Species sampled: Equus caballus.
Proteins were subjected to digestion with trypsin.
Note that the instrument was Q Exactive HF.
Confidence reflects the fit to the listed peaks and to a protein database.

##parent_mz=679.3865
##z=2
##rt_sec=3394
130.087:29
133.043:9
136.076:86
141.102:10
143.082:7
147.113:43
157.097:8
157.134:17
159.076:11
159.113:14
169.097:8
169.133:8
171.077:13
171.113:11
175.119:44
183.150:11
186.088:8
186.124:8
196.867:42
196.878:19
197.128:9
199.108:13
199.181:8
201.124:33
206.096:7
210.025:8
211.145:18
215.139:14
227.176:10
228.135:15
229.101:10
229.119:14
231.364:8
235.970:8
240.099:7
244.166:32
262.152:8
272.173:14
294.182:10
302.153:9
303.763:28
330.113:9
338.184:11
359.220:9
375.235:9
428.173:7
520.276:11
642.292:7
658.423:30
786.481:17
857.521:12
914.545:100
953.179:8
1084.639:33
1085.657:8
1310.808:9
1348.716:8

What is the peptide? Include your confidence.
AAMGLGAQGLLLSR, firm

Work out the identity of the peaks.
914.545 [y9], 175.119 [y1], 1084.639 [y11], 658.423 [y6], 786.481 [y7], 228.135 [GLG internal], 857.521 [y8], 302.153 [MGL internal], 375.235 [y3], 262.152 [y2], 143.082 [b2]

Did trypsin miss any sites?
None.

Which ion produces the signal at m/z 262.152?
For m/z 262.152, the assignment is y2: the last 2 residues (SR), charge 1+.

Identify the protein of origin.
2-hydroxyacyl-CoA lyase 2 (ILVBL, F6QMZ5), residues 582 to 595.

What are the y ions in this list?
y1, y2, y3, y6, y7, y8, y9 and y11.